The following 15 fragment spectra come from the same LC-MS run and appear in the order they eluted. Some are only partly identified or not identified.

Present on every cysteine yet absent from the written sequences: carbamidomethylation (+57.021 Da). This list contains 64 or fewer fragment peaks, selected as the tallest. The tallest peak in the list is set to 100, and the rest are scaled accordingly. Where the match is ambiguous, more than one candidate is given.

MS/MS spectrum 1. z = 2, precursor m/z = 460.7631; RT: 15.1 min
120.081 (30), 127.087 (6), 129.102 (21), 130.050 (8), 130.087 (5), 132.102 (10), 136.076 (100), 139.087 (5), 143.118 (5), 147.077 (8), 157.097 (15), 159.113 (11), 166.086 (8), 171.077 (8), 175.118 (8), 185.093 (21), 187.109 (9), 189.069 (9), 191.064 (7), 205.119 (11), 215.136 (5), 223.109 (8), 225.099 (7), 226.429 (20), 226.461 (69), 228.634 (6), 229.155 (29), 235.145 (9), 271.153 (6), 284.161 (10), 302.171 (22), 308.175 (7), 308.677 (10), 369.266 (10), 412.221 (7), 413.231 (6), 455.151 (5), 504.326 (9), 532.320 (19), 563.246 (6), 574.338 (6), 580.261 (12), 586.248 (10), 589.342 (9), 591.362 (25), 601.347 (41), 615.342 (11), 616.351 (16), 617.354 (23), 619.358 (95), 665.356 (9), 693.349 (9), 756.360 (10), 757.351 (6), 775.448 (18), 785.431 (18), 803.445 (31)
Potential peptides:
- KVLEFER, probability 75%
Ion assignments:
120.08,F immonium
175.12,y1
563.25,y4-NH3
580.26,y4
617.35,b5
693.35,y5

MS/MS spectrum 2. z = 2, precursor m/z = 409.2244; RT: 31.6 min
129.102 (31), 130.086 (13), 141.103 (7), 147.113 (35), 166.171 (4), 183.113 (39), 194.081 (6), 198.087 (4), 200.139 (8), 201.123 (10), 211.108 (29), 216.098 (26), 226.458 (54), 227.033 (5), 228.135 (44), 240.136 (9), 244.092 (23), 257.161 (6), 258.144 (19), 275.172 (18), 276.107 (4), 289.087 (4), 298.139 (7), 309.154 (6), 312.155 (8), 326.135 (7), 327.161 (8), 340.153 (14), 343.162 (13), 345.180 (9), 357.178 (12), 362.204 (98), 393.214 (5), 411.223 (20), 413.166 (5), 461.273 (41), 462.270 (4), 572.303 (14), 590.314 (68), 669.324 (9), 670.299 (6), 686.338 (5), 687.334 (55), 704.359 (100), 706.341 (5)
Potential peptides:
- LNEVSQK, probability 99%
Ion assignments:
129.10,y1-H2O
130.09,y1-NH3
147.11,y1
198.09,internal SQ-H2O
200.14,a2
211.11,b2-NH3
216.10,internal SQ
228.14,b2
244.09,internal NE
257.16,y2-H2O
258.14,y2-NH3
275.17,y2
340.15,b3-NH3
343.16,internal NEV
345.18,y3-NH3
357.18,b3
362.20,y3
461.27,y4
572.30,y5-H2O
590.31,y5
687.33,y6-NH3
704.36,y6

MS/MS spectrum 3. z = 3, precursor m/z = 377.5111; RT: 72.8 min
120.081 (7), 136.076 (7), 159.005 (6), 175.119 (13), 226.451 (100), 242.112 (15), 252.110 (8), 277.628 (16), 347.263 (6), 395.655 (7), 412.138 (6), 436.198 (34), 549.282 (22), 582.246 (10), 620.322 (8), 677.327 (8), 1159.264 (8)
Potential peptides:
- GGHCVALCTR, probability 99%
Ion assignments:
175.12,y1
252.11,b3
412.14,b4
436.20,y3
549.28,y4
582.25,b6
620.32,y5
677.33,b7-H2O

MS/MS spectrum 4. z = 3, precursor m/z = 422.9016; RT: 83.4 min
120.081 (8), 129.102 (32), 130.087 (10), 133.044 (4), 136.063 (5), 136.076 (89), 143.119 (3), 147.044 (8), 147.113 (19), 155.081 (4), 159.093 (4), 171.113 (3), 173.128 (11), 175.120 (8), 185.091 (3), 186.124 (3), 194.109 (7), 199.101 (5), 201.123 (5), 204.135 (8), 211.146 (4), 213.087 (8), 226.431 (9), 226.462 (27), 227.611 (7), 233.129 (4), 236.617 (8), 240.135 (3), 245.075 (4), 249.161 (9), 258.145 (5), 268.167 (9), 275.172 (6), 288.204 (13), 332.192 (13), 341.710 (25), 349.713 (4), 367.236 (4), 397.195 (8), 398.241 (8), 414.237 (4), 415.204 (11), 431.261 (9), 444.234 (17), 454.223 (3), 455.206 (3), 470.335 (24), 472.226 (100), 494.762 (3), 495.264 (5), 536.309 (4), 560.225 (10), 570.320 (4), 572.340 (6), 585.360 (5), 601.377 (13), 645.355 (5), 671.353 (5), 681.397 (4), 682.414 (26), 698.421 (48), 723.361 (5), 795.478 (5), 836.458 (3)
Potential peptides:
- RGNSGPPGIVGQK, probability 99%
Ion assignments:
129.10,y1-H2O
130.09,y1-NH3
143.12,internal GI-CO
147.11,y1
155.08,internal GP
171.11,internal GI
199.10,b4-H2O²⁺
227.61,b5-H2O²⁺
236.62,b5²⁺
258.15,y2-NH3
268.17,internal PGI
275.17,y2
332.19,y3
349.71,y7²⁺
367.24,internal PGIV
397.20,b4-H2O
398.24,y8²⁺
414.24,y4-NH3
415.20,b4
431.26,y4
444.23,a5
455.21,b5-NH3
472.23,b5
681.40,y7-NH3
698.42,y7
723.36,b8
795.48,y8

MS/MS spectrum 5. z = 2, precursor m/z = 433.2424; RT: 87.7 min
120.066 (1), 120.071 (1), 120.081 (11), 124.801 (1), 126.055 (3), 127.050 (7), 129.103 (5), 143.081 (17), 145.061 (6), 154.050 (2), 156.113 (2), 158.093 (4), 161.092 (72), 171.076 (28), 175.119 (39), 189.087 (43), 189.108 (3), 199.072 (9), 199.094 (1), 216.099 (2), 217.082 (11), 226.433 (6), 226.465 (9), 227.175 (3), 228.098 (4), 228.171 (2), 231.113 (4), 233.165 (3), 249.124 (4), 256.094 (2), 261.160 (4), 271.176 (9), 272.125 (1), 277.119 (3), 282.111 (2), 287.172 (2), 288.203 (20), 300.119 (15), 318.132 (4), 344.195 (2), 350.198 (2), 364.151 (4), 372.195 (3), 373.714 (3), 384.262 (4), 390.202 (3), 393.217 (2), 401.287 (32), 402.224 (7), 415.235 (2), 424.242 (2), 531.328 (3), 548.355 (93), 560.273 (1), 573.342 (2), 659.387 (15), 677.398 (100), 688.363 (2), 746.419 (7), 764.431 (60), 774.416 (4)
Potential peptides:
- TSEFLLR, probability 99%
Ion assignments:
120.08,F immonium
158.09,y1-NH3
161.09,a2
171.08,b2-H2O
175.12,y1
189.09,b2
199.07,internal SE-H2O
217.08,internal SE
227.18,internal LL
233.17,internal FL-CO
249.12,internal EF-CO
261.16,internal FL
271.18,y2-NH3
277.12,internal EF
288.20,y2
300.12,b3-H2O
318.13,b3
364.15,internal SEF
372.20,internal EFL-H2O
373.71,y6-H2O²⁺
384.26,y3-NH3
390.20,internal EFL
401.29,y3
424.24,precursor-H2O²⁺
531.33,y4-NH3
548.36,y4
560.27,b5-H2O
659.39,y5-H2O
677.40,y5
746.42,y6-H2O
764.43,y6

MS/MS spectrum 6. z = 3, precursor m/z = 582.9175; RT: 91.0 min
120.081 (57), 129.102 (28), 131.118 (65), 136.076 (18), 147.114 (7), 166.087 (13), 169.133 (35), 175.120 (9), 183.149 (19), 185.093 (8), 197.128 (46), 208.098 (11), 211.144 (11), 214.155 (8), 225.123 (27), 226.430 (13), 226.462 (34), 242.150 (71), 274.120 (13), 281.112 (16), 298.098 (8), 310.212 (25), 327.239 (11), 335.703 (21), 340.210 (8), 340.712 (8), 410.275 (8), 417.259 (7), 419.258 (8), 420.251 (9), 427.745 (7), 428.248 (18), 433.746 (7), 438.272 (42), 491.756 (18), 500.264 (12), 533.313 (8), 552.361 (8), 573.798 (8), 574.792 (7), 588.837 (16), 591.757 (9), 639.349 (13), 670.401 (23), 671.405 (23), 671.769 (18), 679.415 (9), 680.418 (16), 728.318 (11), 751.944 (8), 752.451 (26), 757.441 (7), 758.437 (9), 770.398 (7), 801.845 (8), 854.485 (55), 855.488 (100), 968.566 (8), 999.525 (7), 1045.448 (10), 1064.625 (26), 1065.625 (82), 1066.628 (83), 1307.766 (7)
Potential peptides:
- GSFICHCDMGYSGKK, probability 90%
Ion assignments:
120.08,F immonium
129.10,y1-H2O
136.08,Y immonium
147.11,y1
274.12,b3-H2O
419.26,y4
591.76,y10²⁺
639.35,y6
671.77,y11²⁺
728.32,y12²⁺
770.40,y7
801.85,y13²⁺
1045.45,y9
Looks chimeric with: LQPVLQPLPSPGVGGKR (3+, m/z 581.68): y1 175.12, b2 242.15, y4 417.26, b4 438.27, y7 670.40, b6 679.42, y9 854.49, y11 1064.63

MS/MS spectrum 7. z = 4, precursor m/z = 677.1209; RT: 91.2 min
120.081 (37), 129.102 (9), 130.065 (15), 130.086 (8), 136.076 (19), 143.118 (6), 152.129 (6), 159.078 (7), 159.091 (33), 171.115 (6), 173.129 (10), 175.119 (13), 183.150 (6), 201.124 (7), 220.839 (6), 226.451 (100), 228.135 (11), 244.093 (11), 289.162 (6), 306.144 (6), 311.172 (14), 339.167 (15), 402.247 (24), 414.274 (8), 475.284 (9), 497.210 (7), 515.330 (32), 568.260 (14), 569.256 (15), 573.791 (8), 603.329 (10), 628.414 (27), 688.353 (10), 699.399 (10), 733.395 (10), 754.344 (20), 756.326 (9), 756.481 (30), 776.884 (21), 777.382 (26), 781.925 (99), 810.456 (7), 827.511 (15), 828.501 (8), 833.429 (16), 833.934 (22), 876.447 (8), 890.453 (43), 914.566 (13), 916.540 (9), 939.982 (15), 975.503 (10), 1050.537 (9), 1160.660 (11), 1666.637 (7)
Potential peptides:
- TGFTPLHIAAHYENLNVAQLLLNR, probability 99%
Ion assignments:
120.08,F immonium
136.08,Y immonium
159.08,b2
175.12,y1
289.16,y2
306.14,b3
402.25,y3
515.33,y4
628.41,y5
756.48,y6
776.88,b14²⁺
777.38,b14²⁺ iso1
827.51,y7
833.43,b15²⁺
833.93,b15²⁺ iso1
890.45,b16²⁺
939.98,b17²⁺
975.50,b18²⁺

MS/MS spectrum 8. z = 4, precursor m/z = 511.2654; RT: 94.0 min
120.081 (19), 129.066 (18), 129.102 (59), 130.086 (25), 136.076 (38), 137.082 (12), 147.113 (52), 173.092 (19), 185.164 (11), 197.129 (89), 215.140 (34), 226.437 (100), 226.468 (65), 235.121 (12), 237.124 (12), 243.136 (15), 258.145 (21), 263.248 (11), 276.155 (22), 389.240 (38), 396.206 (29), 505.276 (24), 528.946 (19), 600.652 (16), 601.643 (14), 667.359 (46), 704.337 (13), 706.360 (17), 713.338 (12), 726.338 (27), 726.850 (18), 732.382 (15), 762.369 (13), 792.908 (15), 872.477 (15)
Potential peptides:
- EISQHNINPHQGNAILEK, probability 90%
Ion assignments:
129.10,y1-H2O
130.09,y1-NH3
147.11,y1
215.14,a2
243.14,b2
258.15,y2-H2O
276.16,y2
389.24,y3
505.28,y9²⁺
528.95,y14³⁺
600.65,y16³⁺
667.36,y12²⁺
726.34,b13-H2O²⁺
792.91,y14²⁺
872.48,y8

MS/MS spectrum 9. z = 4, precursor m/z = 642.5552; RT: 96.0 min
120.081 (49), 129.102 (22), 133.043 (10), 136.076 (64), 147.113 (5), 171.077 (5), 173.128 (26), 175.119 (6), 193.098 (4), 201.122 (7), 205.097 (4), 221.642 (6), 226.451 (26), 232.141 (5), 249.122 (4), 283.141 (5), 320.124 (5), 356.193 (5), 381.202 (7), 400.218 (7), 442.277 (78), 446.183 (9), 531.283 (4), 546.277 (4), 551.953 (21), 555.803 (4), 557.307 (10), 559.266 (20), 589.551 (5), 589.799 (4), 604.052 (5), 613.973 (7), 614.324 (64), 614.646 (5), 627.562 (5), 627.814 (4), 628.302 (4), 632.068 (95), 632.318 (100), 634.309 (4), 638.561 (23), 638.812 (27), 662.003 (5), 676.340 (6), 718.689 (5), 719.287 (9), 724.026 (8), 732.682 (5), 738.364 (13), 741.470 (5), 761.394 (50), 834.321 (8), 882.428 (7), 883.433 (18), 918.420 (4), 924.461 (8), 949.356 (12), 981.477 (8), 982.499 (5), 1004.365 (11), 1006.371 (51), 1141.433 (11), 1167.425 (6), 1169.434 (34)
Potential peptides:
- SLESTTLTEKEGEIYCKGCYAK, probability 60%
Ion assignments:
129.10,y1-H2O
133.04,C(cam) immonium
136.08,Y immonium
147.11,y1
173.13,a2
201.12,b2
638.81,b12²⁺
918.42,y15²⁺

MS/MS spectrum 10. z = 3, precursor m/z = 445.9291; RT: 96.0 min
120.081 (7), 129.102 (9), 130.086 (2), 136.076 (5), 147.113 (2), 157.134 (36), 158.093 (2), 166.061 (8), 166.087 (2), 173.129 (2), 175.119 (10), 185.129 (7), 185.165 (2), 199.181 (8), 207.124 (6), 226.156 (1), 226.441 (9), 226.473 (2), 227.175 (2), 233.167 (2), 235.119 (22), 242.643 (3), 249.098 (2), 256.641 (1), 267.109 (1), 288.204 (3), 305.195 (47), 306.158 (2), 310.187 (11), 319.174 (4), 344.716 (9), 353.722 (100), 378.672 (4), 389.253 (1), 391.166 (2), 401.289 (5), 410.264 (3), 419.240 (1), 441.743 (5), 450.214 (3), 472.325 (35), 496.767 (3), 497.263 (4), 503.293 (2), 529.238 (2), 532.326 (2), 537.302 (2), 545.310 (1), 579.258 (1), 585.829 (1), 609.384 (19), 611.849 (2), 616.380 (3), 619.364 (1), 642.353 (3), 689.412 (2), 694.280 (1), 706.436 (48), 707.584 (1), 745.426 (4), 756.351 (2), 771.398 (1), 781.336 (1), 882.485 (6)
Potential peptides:
- LLVQHEINTLR, probability 90%
Ion assignments:
158.09,y1-NH3
175.12,y1
199.18,a2
227.18,b2
288.20,y2
389.25,y3
441.74,y7²⁺
496.77,y8-H2O²⁺
497.26,y8-NH3²⁺
503.29,y4
611.85,y10²⁺
616.38,y5
745.43,y6
882.49,y7
Looks chimeric with: HRAFEDEMSGR (3+, m/z 445.54): y3 319.17, y4 450.21, y5 579.26, y6 694.28

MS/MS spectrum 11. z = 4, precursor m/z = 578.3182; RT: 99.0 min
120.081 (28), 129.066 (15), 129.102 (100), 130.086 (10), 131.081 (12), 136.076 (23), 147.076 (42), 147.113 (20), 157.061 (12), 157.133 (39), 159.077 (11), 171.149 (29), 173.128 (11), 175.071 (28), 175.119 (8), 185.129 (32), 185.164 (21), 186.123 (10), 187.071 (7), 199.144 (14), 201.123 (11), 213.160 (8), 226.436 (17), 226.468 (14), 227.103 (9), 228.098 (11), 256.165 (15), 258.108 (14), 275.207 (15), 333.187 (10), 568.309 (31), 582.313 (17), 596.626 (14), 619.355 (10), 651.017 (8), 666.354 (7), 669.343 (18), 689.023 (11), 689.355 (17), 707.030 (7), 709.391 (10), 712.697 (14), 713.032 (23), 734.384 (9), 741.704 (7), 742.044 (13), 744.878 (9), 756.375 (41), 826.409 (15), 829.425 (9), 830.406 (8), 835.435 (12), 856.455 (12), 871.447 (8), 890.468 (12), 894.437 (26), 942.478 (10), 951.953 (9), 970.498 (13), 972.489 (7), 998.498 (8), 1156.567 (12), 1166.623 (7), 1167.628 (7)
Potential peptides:
- LAALSIEEGKSGVLSVSSGAAAHR, probability 90%
Ion assignments:
157.13,a2
175.12,y1
185.13,b2
256.17,b3
582.31,y6
669.34,y7
756.38,y8
856.46,b18-NH3²⁺
871.45,y18²⁺
942.48,y10

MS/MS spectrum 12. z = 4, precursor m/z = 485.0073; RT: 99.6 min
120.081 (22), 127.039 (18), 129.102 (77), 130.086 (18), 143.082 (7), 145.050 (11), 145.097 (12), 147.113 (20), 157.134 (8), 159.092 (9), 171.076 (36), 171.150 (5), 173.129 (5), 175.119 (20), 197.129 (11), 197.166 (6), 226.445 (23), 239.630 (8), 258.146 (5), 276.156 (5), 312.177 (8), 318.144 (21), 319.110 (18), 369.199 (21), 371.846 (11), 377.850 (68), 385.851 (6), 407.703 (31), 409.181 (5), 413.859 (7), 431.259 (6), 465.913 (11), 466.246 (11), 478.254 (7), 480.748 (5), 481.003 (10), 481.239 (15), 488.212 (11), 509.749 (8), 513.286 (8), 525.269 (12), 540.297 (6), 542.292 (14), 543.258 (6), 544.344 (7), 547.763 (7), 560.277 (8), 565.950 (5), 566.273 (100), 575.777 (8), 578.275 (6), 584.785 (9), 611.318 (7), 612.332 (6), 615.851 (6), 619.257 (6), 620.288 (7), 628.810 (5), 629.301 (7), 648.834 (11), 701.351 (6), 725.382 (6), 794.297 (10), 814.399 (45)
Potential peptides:
- KLANDVKENEDHLNGLK, probability 99%
Ion assignments:
129.10,y1-H2O
130.09,y1-NH3
147.11,y1
312.18,b6-H2O²⁺
431.26,y4
465.91,y12³⁺
466.25,y12³⁺ iso1
480.75,precursor-NH3⁴⁺
481.00,precursor-NH3⁴⁺ iso1
525.27,b5-NH3
542.29,b5
544.34,y5
565.95,y15³⁺
575.78,y10-H2O²⁺
584.79,y10²⁺
628.81,b11²⁺
648.83,y11²⁺

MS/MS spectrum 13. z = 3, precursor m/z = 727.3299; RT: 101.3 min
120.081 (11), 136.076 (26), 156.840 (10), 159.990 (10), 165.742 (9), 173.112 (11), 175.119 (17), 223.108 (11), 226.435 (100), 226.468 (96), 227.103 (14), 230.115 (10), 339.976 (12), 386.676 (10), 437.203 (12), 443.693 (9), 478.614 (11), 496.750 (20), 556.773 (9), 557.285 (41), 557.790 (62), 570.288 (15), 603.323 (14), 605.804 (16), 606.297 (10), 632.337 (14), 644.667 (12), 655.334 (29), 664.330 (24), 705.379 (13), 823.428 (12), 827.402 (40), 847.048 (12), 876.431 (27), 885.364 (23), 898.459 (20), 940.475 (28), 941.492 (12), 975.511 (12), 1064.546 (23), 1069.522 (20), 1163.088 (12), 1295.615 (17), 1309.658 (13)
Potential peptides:
- MPRPENCPEELYNIMMR, probability 90%
Ion assignments:
136.08,Y immonium
175.12,y1
437.20,y3
664.33,y5
827.40,y6
885.36,b7
940.48,y7
1069.52,y8
1295.62,y10

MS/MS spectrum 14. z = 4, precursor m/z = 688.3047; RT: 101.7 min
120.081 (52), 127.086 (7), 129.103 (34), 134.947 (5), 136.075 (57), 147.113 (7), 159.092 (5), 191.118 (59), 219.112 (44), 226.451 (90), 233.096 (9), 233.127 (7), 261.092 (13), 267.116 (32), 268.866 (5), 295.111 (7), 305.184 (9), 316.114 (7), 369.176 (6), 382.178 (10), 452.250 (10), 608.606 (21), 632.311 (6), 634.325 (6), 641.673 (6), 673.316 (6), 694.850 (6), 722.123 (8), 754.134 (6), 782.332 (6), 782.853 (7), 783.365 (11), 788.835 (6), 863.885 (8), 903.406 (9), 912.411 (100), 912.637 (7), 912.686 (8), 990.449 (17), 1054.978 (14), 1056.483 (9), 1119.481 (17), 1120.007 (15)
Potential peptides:
- AFYMEEGVPYCERDYEKMFGTK, probability 90%
Ion assignments:
120.08,F immonium
129.10,y1-H2O
136.08,Y immonium
147.11,y1
191.12,a2
219.11,b2
233.10,internal ME-CO
261.09,internal ME
267.12,internal YM-CO
295.11,internal YM
305.18,y3
316.11,internal EEG
382.18,b3
452.25,y4
608.61,y14³⁺
863.89,y13²⁺
903.41,y14-H2O²⁺
912.41,y14²⁺
990.45,y16²⁺
1054.98,y17²⁺
1119.48,y18²⁺

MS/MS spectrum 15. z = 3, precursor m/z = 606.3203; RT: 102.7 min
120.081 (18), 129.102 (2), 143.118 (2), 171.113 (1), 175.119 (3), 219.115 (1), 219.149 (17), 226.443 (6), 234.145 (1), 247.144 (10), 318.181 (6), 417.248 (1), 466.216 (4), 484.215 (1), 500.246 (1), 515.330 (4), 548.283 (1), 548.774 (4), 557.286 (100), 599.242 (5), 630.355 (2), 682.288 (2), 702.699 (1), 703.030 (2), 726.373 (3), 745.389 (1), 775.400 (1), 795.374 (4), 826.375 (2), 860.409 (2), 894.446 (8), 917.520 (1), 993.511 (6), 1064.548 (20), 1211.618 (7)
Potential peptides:
- ESLNEAQKFYLFLSK, probability 60%
Ion assignments:
120.08,F immonium
129.10,y1-H2O
234.15,y2
917.52,y7

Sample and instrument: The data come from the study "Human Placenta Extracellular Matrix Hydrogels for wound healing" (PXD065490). The sample was obtained from Homo sapiens. Placental ECM proteins extracted, trypsin digested, C18 desalted; label-free reverse-phase nanoLC (Vanquish Neo) on Orbitrap Exploris 480 with FAIMS Pro. Sample conditions: material: decellularized placental extracellular matrix. The proteins had been digested by trypsin. Instrument | Orbitrap Exploris 480.